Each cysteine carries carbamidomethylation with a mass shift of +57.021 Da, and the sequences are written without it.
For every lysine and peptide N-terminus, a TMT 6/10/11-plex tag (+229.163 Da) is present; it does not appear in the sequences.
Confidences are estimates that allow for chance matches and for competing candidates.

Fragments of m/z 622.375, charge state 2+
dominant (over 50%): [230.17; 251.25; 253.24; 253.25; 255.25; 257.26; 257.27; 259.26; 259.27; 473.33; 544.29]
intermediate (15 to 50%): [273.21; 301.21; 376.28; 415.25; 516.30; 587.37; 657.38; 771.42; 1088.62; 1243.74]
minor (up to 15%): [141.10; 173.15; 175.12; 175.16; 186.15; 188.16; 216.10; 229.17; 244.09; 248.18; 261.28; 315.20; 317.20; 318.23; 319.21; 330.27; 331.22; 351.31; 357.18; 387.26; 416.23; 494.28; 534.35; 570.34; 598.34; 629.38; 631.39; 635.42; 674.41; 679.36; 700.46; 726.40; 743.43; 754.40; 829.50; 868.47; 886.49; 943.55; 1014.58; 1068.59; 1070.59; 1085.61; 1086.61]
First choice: ANELNPK
How sure: confident
Alternatives: none
Formula: C49[13C]8H96N12[15N]2O16
Share of listed intensity explained: 38%
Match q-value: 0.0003
Residues whose order the peaks leave open: none
Peak labels: cleaved tag 230.17 | a1 273.21 | b1 301.21 | internal-NEL 357.18 | y1 376.28 | a2 387.26 | b2 415.25 | y2 473.33 | a3 516.30 | b3 544.29 | y3-NH3 570.34 | y3 587.37 | a4 629.38 | b4 657.38 | y4 700.46 | a5 743.43 | b5-NH3 754.40 | b5 771.42 | y5 829.50 | b6 868.47 | y6 943.55 | p 1243.74

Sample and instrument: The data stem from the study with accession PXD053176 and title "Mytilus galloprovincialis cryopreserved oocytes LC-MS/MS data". The sample was prepared from Mytilus galloprovincialis. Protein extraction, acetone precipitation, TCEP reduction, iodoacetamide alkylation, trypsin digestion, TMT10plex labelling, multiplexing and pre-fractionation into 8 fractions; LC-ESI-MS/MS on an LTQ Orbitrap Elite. Sample details: material: oocytes; multiplexed conditions: seawater control, DMSO 1.5 M, ethylene glycol 1.5 M, each cryoprotectant with flash freezing or monitored slow freezing; fraction: 4. Digestion enzyme: trypsin. Instrument: LTQ Orbitrap Elite.